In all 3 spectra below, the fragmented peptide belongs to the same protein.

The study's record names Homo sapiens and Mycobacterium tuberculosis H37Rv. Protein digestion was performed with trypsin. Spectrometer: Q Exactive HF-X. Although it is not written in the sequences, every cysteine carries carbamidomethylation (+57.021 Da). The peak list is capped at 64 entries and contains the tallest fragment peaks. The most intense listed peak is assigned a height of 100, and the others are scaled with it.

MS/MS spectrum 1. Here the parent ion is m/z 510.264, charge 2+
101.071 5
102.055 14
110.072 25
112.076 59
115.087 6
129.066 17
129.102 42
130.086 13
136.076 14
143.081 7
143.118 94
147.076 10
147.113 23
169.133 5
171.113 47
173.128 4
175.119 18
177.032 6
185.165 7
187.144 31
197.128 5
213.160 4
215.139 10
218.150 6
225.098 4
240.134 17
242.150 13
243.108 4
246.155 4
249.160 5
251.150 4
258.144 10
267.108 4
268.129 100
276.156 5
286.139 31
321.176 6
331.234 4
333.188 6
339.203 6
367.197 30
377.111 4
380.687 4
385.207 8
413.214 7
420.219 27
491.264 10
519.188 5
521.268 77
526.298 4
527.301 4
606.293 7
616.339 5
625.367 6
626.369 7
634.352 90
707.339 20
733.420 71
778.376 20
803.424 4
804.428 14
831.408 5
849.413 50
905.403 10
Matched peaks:
m/z 147.113: y1
m/z 218.150: y2
m/z 331.234: y3
m/z 491.264: y4
m/z 606.293: y5
m/z 707.339: y6
m/z 778.376: y7
m/z 849.413: y8
m/z 171.113: b2
m/z 242.150: b3
m/z 129.102: y1-H2O
m/z 130.086: y1-NH3
m/z 380.687: y7-H2O(2+)
m/z 831.408: y8-H2O
m/z 143.118: a2
m/z 377.111: int(TDC)
Best candidate: AVAATDCIAK (confidence 99%)

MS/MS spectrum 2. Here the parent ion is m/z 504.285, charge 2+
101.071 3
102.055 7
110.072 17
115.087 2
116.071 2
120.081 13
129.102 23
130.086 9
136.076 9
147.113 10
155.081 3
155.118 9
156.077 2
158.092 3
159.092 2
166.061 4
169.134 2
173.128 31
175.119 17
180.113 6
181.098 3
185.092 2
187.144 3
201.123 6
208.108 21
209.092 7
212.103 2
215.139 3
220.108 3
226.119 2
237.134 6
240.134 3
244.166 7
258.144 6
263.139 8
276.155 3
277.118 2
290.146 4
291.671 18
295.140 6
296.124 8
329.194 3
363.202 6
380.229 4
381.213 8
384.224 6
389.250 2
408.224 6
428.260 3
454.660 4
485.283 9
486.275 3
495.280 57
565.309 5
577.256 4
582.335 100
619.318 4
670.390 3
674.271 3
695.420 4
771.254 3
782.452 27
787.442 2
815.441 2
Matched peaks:
m/z 175.119: y1
m/z 428.260: y4
m/z 485.283: y5
m/z 582.335: y6
m/z 291.671: y6(2+)
m/z 695.420: y7
m/z 782.452: y8
m/z 226.119: b2
m/z 158.092: y1-NH3
m/z 565.309: y6-NH3
m/z 208.108: b2-H2O
m/z 209.092: b2-NH3
m/z 295.140: b3-H2O
m/z 296.124: b3-NH3
m/z 408.224: b4-H2O
m/z 619.318: b7-H2O
m/z 815.441: b9-H2O
m/z 101.071: a1
m/z 495.280: precursor-H2O(2+)
m/z 155.081: int(PG)
m/z 173.128: int(SI-CO)
m/z 185.092: int(PS)
m/z 201.123: int(SI)
m/z 212.103: int(PGG)
Best candidate: QPSIPGGPVR (confidence 99%)

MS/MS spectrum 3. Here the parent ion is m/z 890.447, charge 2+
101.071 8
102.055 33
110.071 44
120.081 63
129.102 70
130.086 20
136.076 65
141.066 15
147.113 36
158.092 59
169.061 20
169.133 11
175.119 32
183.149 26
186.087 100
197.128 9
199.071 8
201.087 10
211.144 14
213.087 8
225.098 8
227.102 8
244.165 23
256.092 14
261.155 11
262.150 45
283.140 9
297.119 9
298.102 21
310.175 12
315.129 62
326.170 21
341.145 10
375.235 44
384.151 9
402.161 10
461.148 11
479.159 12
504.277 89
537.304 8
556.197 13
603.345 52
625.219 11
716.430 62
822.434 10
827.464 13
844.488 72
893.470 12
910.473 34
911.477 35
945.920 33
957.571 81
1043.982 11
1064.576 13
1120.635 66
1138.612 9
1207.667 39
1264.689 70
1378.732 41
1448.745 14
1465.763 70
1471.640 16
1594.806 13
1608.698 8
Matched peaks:
m/z 175.119: y1
m/z 262.150: y2
m/z 375.235: y3
m/z 504.277: y4
m/z 603.345: y5
m/z 716.430: y6
m/z 844.488: y7
m/z 957.571: y8
m/z 1120.635: y9
m/z 1207.667: y10
m/z 1264.689: y11
m/z 1378.732: y12
m/z 1465.763: y13
m/z 1594.806: y14
m/z 186.087: b2
m/z 315.129: b3
m/z 402.161: b4
m/z 827.464: y7-NH3
m/z 1448.745: y13-NH3
m/z 169.061: b2-NH3
m/z 297.119: b3-H2O
m/z 298.102: b3-NH3
m/z 384.151: b4-H2O
m/z 556.197: b6-NH3
m/z 158.092: a2
m/z 201.087: int(AE)
m/z 101.071: Q immonium
m/z 102.055: E immonium
m/z 136.076: Y immonium
Best candidate: NAESNGSYLQLVEISR (confidence 99%)

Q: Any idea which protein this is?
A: Alpha-2-HS-glycoprotein (AHSG, P12763, Bos taurus).

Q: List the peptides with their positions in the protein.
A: NAESNGSYLQLVEISR (172-187), AVAATDCIAK (202-211), QPSIPGGPVR (339-348).

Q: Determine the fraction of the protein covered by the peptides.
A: The sequence coverage is 36 of 359 residues, equal to 10%.